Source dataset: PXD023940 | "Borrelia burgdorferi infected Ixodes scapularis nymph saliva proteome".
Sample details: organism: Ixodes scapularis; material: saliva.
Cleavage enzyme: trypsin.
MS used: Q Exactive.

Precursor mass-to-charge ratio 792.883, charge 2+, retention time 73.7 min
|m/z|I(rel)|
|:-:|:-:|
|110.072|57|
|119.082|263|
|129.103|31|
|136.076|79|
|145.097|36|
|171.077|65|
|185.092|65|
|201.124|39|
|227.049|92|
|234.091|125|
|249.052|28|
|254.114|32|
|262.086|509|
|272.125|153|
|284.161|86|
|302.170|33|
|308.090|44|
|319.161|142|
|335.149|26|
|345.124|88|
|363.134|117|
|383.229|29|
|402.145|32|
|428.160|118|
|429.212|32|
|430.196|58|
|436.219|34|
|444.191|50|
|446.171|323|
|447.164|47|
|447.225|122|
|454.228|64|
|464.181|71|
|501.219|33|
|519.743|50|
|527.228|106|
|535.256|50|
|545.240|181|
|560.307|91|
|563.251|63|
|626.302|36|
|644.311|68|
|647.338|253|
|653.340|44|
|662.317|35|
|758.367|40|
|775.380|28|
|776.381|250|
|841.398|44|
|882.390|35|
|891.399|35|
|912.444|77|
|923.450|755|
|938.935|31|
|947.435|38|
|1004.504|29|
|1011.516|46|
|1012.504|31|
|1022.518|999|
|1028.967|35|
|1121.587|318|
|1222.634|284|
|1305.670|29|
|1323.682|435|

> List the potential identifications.
TC[Carbamidomethyl]TTVVFESLQGDK
Match probability: 99%

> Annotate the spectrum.
319.161  y3
447.225  y4
560.307  y5
647.338  y6
776.381  y7
923.450  y8
1022.518  y9
1121.587  y10
1222.634  y11
1323.682  y12
262.086  b2
363.134  b3
464.181  b4
563.251  b5
662.317  b6
129.103  y1-H2O
429.212  y4-H2O
430.196  y4-NH3
758.367  y7-H2O
1004.504  y9-H2O
1305.670  y12-H2O
653.340  y12-H2O 2+
345.124  b3-H2O
446.171  b4-H2O
545.240  b5-H2O
644.311  b6-H2O
234.091  a2
535.256  a5
201.124  internal TV
284.161  internal TTV-H2O
302.170  internal TTV

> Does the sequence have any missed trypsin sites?
It has none.